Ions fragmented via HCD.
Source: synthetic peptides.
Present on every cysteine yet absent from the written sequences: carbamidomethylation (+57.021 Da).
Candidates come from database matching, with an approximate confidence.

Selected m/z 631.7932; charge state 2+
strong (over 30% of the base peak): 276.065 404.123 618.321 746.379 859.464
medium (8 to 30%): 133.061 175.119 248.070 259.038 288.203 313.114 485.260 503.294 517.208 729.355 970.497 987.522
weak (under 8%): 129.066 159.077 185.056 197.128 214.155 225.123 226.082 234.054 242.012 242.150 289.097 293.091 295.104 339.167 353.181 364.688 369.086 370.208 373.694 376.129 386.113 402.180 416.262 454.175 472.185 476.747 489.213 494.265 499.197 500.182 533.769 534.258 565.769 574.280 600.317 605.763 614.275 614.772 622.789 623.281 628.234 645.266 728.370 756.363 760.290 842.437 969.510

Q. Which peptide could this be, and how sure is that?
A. DCQIQDSQLR (prob. 99%)

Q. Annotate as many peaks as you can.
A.
mz,ion
175.119,y1
288.203,y2
416.262,y3
503.294,y4
618.321,y5
746.379,y6
373.694,y6++
859.464,y7
987.522,y8
494.265,y8++
574.280,y9++
276.065,b2
404.123,b3
517.208,b4
645.266,b5
760.290,b6
728.370,y6-H2O
729.355,y6-NH3
364.688,y6-H2O++
842.437,y7-NH3
969.510,y8-H2O
970.497,y8-NH3
485.260,y8-H2O++
565.769,y9-NH3++
386.113,b3-H2O
499.197,b4-H2O
500.182,b4-NH3
628.234,b5-NH3
248.070,a2
376.129,a3
489.213,a4
622.789,precursor-H2O++
623.281,precursor-NH3++
214.155,int. QI-CO
242.150,int. QI
289.097,int. CQ
370.208,int. QIQ
402.180,int. CQI

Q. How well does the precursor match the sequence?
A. With a calculated m/z of 631.7933, the error comes to -0.2 ppm.

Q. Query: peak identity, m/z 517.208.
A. Peak m/z 517.208 -> b4: the first 4 residues (DCQI), charge 1+.

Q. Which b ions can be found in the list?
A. b2, b3, b4, b5 and b6.